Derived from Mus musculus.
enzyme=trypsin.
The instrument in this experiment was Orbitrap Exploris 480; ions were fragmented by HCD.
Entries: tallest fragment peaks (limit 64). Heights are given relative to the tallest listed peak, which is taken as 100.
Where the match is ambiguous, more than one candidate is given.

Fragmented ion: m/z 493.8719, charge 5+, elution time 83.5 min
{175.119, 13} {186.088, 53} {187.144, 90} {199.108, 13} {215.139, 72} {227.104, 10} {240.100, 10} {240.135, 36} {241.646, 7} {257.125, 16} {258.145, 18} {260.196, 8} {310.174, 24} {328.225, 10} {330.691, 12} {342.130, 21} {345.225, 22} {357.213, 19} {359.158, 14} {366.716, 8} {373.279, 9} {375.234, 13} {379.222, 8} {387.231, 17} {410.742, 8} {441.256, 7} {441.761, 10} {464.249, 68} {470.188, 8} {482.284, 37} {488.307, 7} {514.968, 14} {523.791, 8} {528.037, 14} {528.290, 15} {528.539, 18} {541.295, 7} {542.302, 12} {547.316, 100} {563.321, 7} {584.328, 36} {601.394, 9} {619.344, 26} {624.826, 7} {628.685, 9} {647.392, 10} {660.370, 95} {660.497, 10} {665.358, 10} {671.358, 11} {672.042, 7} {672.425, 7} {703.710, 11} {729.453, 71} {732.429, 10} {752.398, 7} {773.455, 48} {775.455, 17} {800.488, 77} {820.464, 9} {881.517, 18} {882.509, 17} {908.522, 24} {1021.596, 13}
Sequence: ASVVPEDQPLRLEAVEIHHGIR, probable, 90%
Cleavages seen: 10 of 21 | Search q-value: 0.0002 | Protein match: Protein THEMIS2 (Themis2, Q91YX0) | Location: 121-142 | Protein's organism: Mus musculus
Fragment annotation: 175.12 is y1 | 240.14 is b3-18 | 241.65 is y4^2+ | 258.15 is b3 | 310.17 is y5^2+ | 342.13 is int(PED) | 345.23 is y3 | 357.21 is b4 | 366.72 is y6^2+ | 470.19 is int(PEDQ) | 482.28 is y4 | 514.97 is y13^3+ | 547.32 is y14^3+ | 619.34 is y5 | 671.36 is y17^3+ | 703.71 is y18^3+ | 732.43 is y6 | 820.46 is y14^2+
Likely also present: NAAGALDLLK (2+, m/z 493.29): 186.09 is b2 | 257.13 is b3 | 260.20 is y2 | 373.28 is y3 | 488.31 is y4 | 601.39 is y5 | 672.43 is y6 | 729.45 is y7 | 800.49 is y8